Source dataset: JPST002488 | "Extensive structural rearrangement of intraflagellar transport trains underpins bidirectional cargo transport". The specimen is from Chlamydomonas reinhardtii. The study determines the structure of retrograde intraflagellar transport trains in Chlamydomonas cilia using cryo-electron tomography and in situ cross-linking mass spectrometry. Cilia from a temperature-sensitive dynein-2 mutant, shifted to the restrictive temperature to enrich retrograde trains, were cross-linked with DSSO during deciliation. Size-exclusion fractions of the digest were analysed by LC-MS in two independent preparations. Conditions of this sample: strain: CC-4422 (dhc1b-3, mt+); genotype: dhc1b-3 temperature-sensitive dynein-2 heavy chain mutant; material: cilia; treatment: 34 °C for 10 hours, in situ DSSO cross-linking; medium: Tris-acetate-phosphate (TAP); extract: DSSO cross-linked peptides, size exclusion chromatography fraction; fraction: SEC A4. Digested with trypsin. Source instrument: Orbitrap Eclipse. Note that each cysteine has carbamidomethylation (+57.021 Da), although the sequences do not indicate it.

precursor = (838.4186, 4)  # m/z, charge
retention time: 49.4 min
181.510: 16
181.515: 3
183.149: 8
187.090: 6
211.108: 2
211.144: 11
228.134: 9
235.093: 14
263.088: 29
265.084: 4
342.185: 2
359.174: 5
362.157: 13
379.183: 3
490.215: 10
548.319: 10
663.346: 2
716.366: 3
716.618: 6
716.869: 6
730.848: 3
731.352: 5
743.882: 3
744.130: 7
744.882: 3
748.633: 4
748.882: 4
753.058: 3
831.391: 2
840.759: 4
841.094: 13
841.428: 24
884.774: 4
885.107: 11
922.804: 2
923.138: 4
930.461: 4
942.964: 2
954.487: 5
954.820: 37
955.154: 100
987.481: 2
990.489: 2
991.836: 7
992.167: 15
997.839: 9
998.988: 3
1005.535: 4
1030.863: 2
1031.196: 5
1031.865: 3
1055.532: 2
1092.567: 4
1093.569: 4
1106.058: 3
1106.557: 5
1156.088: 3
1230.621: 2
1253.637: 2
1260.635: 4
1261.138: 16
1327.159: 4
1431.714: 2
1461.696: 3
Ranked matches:
#1 MMVQPLMPNVTLHAVIDACHSGTALDLPYR (0.90)
Mods: only the fixed ones
Formula: C146H236N40O42S4
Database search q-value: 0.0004
Protein match: Peptidase C14 caspase domain-containing protein (CHLRE_12g517451v5, A0A2K3D3W9)
Position in protein: 347-376
Species: Chlamydomonas reinhardtii
Precursor neutral mass: 3349.645 Da
Order not shown by the fragments: P5-M7, P8-D17, A18-H20, G22-L25, L27-R30
Explained peaks:
263.088 → b2
235.093 → a2
362.157 → b3
490.215 → b4
548.319 → y4
954.487 → y26+++
359.174 → internal MVQ
1093.569 → y10 isotope
1260.635 → y23++
1092.567 → y10
1005.535 → y9
840.759 → y23+++
730.848 → y13++
342.185 → internal PLM
663.346 → y5
831.391 → b7